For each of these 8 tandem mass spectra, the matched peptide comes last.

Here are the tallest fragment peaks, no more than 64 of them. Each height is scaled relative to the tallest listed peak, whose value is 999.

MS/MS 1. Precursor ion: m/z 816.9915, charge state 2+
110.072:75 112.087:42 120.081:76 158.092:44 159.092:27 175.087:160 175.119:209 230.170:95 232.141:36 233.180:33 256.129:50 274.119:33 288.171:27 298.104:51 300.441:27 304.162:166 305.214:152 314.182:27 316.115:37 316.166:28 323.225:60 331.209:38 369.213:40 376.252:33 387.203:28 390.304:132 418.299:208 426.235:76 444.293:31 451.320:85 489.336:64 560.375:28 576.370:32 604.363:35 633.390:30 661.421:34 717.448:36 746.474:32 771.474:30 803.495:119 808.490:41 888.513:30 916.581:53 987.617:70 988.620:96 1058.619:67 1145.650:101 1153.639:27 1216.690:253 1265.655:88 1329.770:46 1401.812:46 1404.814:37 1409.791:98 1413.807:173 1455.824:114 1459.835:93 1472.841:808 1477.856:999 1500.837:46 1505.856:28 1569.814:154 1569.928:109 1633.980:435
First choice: [TMTpro]-IASGLGLAW[Oxidation]IVGR
Conf.: probable
Also possible: nothing close
Formula: C69[13C]7H126N18[15N]2O19
Precursor mass error: +0.0 ppm
Share of listed intensity explained: 20%
Protein match: Glutathione S-transferase 3, mitochondrial (MGST3, O14880)
Species: Homo sapiens
What each peak is:
112.09,immonium R-17
158.09,y1-17
159.09,immonium W
175.12,y1
232.14,y2
305.21,whole tag
314.18,y3-17
331.21,y3
390.30,a1
418.30,b1
444.29,y4
489.34,b2
576.37,b3
633.39,b4
746.47,b5
803.50,b6
916.58,b7
987.62,b8

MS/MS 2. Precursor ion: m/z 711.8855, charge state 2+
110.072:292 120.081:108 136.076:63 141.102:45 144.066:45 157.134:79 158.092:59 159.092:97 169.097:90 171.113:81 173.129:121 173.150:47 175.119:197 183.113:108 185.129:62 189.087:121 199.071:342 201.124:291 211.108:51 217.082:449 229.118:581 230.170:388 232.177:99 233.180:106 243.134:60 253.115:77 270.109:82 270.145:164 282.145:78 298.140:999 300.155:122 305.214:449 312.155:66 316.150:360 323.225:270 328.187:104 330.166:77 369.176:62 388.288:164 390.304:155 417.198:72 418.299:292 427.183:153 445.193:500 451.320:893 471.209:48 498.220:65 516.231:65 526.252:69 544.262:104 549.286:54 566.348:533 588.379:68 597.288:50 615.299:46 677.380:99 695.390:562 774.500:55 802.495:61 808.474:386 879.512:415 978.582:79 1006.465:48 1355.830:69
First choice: DTVEVALEDK[TMTpro]
Conf.: secure
Also possible: nothing close
Formula: C55[13C]7H104N12[15N]2O23
Precursor mass error: -0.7 ppm
Share of listed intensity explained: 71%
Protein match: Filamin-C (FLNC, Q14315)
Species: Homo sapiens
What each peak is:
157.13,internal-AL-28
171.11,internal-VA
173.13,internal-TV-28
183.11,internal-TV-18
185.13,internal-AL
189.09,a2
199.07,b2-18
201.12,internal-TV
211.11,internal-VE-18
217.08,b2
229.12,internal-VE
243.13,internal-LE
282.15,internal-EVA-18
298.14,b3-18
300.16,internal-EVA
305.21,whole tag
312.16,internal-TVE-18
316.15,b3
328.19,internal-VEV
330.17,internal-TVE
417.20,a4
427.18,b4-18
445.19,b4
451.32,y1
526.25,b5-18
544.26,b5
566.35,y2
597.29,b6-18
615.30,b6
677.38,y3-18
695.39,y3
808.47,y4
879.51,y5
978.58,y6

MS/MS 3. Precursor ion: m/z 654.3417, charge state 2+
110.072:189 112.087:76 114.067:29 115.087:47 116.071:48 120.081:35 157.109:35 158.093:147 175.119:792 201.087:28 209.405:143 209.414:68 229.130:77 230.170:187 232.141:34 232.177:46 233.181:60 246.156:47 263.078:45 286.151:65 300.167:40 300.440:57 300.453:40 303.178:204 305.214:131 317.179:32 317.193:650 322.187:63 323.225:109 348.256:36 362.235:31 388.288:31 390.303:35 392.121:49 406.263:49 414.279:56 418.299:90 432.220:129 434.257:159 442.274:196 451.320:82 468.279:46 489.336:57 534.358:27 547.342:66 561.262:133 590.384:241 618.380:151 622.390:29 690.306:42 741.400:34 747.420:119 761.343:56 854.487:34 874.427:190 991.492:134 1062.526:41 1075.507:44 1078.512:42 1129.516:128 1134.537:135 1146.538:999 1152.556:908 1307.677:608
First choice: [TMTpro]-Q[Deamidated]LAEEDAAR
Conf.: secure
Also possible: nothing close
Formula: C48[13C]7H91N13[15N]2O21
Precursor mass error: -0.1 ppm
Share of listed intensity explained: 47%
Protein match: Plectin (PLEC, Q15149)
Species: Homo sapiens
What each peak is:
112.09,immonium R-17
157.11,y1-18
158.09,y1-17
175.12,y1
229.13,y2-17
246.16,y2
300.17,y3-17
305.21,whole tag
317.19,y3
406.26,a1
432.22,y4
434.26,b1
547.34,b2
561.26,y5
590.38,a3
618.38,b3
690.31,y6
747.42,b4
761.34,y7
874.43,y8
991.49,b6
1062.53,b7
1307.68,parent

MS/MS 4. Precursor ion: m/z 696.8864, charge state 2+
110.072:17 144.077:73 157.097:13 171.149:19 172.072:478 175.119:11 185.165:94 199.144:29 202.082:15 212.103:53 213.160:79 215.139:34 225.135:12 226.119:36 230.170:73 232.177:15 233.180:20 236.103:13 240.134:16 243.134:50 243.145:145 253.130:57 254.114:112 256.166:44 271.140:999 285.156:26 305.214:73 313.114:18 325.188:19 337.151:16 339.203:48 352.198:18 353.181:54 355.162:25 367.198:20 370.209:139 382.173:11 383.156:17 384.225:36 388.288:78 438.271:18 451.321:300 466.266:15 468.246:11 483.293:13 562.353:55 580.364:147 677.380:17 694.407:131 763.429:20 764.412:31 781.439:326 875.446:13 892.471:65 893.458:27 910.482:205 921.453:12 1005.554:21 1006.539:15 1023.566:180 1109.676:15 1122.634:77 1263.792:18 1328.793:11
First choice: NGVVLESNEK[TMTpro]
Conf.: secure
Also possible: nothing close
Formula: C53[13C]7H102N14[15N]2O21
Precursor mass error: +0.1 ppm
Share of listed intensity explained: 86%
Protein match: Titin (TTN, Q8WZ42)
Species: Homo sapiens
What each peak is:
144.08,a2
157.10,internal-GV
171.15,internal-VV-28
172.07,b2
185.17,internal-VL-28
199.14,internal-VV
202.08,internal-SN
213.16,internal-VL
215.14,internal-LE-28
243.13,internal-LE
243.15,a3
253.13,b3-18
254.11,b3-17
256.17,internal-GVV
271.14,b3
305.21,whole tag
352.20,b4-18
353.18,b4-17
370.21,b4
451.32,y1
466.27,b5-17
483.29,b5
562.35,y2-18
580.36,y2
677.38,y3-17
694.41,y3
763.43,y4-18
764.41,y4-17
781.44,y4
892.47,y5-18
893.46,y5-17
910.48,y5
1005.55,y6-18
1006.54,y6-17
1023.57,y6
1122.63,y7

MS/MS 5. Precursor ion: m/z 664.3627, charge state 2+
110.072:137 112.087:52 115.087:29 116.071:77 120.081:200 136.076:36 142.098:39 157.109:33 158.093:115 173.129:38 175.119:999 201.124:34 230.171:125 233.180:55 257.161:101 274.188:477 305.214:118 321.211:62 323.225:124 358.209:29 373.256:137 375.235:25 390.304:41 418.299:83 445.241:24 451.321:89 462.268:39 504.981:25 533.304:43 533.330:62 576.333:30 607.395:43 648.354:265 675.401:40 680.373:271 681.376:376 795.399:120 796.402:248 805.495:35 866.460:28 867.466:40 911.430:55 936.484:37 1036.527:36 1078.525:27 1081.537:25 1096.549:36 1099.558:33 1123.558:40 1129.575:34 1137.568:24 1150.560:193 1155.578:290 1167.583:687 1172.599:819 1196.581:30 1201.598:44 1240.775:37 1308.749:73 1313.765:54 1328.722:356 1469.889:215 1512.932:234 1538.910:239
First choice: [TMTpro]-LN[Deamidated]DFASTVR
Conf.: secure
Also possible: nothing close
Formula: C52[13C]7H95N13[15N]2O19
Precursor mass error: +0.3 ppm
Share of listed intensity explained: 37%
Protein match: Cytochrome c oxidase subunit 5A, mitochondrial (COX5A, P20674)
Species: Homo sapiens
What each peak is:
112.09,immonium R-17
120.08,immonium F
157.11,y1-18
158.09,y1-17
175.12,y1
257.16,y2-17
274.19,y2
305.21,whole tag
358.21,y3-17
375.24,y3
390.30,a1
418.30,b1
445.24,y4-17
462.27,y4
533.30,y5
533.33,b2
648.35,b3
680.37,y6
795.40,y7
866.46,b5
1036.53,b7-18

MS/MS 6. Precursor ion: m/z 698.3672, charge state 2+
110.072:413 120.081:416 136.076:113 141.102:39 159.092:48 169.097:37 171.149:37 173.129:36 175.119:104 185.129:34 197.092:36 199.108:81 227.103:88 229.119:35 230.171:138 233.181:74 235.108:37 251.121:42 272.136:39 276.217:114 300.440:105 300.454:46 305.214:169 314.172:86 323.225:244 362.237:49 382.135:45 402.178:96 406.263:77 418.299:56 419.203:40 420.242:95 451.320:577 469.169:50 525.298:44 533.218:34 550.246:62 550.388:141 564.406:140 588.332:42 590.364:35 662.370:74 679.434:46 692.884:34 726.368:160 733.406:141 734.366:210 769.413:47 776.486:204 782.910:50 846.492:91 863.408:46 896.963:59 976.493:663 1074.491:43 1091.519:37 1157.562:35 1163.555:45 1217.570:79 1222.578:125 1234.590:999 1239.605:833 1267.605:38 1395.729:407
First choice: [TMTpro]-DLEALMFD[Dehydrated]R
Conf.: probable
Also possible: nothing close
Formula: C56[13C]7H99N13[15N]2O18S
Precursor mass error: +0.7 ppm
Share of listed intensity explained: 32%
Protein match: Phosphoglucomutase-1 (PGM1, P36871)
Species: Homo sapiens
What each peak is:
120.08,immonium F
175.12,y1
272.14,y2
305.21,whole tag
314.17,internal-LEA
402.18,y3-17
419.20,y3
420.24,b1
533.22,y4-17
550.25,y4
662.37,b3
733.41,b4
734.37,y6
846.49,b5
863.41,y7
976.49,y8
1395.73,parent

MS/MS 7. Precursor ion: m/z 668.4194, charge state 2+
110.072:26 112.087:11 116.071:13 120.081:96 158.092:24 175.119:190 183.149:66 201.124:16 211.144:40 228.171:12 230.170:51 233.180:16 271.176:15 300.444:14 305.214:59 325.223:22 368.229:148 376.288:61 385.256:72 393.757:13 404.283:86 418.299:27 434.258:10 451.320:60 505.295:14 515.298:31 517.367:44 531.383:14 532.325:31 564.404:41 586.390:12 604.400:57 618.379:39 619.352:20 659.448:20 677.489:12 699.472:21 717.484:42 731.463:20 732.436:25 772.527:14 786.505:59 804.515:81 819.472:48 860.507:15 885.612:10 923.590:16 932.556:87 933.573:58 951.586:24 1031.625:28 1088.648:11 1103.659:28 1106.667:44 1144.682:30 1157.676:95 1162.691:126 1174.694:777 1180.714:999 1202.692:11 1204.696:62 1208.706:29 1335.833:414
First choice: [TMTpro]-VLSLSFPIR
Conf.: secure
Also possible: nothing close
Formula: C57[13C]7H107N13[15N]2O15
Precursor mass error: -0.3 ppm
Share of listed intensity explained: 39%
What each peak is:
112.09,immonium R-17
120.08,immonium F
158.09,y1-17
175.12,y1
271.18,y2-17
305.21,whole tag
368.23,y3-17
376.29,a1
385.26,y3
404.28,b1
515.30,y4-17
517.37,b2
532.33,y4
586.39,b3-18
604.40,b3
619.35,y5
699.47,b4-18
717.48,b4
732.44,y6
786.51,b5-18
804.52,b5
819.47,y7
923.59,a6
932.56,y8
933.57,b6-18
951.59,b6
1335.83,parent

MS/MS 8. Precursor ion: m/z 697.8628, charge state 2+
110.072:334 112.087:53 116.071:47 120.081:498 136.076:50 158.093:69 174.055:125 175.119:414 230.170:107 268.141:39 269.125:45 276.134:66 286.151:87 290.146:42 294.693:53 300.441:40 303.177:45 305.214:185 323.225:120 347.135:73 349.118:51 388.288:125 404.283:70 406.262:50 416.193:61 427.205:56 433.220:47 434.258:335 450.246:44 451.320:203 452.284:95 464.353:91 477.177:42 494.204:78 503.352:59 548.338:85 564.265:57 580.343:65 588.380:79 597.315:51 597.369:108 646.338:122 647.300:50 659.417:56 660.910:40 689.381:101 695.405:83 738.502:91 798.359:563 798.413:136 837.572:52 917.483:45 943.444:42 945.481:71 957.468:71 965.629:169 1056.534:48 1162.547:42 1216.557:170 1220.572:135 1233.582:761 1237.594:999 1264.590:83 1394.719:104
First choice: [TMTpro]-FQW[Dioxidation]FFQR
Conf.: probable
Also possible: nothing close
Formula: C62[13C]7H92N14[15N]2O15
Precursor mass error: +0.5 ppm
Share of listed intensity explained: 32%
Protein match: Myomesin-3 (MYOM3, Q5VTT5)
Species: Homo sapiens
What each peak is:
112.09,immonium R-17
120.08,immonium F
158.09,y1-17
175.12,y1
286.15,y2-17
303.18,y2
305.21,whole tag
433.22,y3-17
450.25,y3
452.28,b1
494.20,internal-QW[Dioxidation]F
580.34,b2
597.32,y4
798.36,y5-17
798.41,b3
917.48,a4
943.44,y6
945.48,b4
1394.72,parent

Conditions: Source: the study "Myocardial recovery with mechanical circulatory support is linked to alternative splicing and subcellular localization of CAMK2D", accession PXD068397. The sample derives from Homo sapiens. Proteins were proteolysed with trypsin. Run on Q Exactive HF-X. These are deconvoluted peaks, so an ion of higher charge, the precursor included, can appear at its 1+ m/z.